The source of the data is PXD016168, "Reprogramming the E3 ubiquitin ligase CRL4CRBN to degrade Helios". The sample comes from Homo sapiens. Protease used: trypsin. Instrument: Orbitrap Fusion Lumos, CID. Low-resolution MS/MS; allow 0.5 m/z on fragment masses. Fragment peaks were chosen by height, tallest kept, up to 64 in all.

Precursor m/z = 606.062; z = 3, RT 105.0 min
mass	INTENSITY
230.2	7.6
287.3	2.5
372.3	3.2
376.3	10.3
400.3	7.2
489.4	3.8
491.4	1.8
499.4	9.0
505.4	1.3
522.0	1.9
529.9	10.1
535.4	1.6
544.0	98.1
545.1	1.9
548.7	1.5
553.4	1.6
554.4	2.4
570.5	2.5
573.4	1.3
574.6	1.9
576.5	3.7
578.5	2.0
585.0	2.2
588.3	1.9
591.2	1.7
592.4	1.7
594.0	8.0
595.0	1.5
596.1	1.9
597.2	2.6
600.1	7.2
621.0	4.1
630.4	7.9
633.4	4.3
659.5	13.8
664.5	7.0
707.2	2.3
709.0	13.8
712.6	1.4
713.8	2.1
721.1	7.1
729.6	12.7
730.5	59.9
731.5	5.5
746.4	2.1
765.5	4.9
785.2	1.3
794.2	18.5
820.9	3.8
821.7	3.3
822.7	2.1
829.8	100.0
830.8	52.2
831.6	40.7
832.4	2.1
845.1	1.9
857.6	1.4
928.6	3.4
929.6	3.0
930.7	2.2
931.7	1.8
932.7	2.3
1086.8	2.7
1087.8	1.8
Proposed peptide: (+229.16)-GLVMVK(+229.16)PGSIK(+229.16), probability 0.99
Mods: a TMT 6/10/11-plex tag on the N-terminus, a TMT 6/10/11-plex tag on K6 and a TMT 6/10/11-plex tag on K11
Theoretical neutral mass: 1815.1624 Da
Intensity explained: 48%
Backbone bonds with an ion: 10 of 10
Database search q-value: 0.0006
Protein match: Elongation factor Tu, mitochondrial (TUFM, P49411)
Protein positions: 340-350
Organism: Homo sapiens
Identified fragments: 376.3 (y1) | 489.4 (y2) | 576.5 (y3) | 633.4 (y4) | 730.5 (y5) | 594.0 (y7²⁺) | 659.5 (y8²⁺) | 709.0 (y9²⁺) | 765.5 (y10²⁺) | 287.3 (b1) | 400.3 (b2) | 499.4 (b3) | 630.4 (b4) | 729.6 (b5) | 1086.8 (b6) | 544.0 (b6²⁺) | 621.0 (b8²⁺) | 664.5 (b9²⁺) | 721.1 (b10²⁺) | 372.3 (a2) | 731.5 (y5 M+1)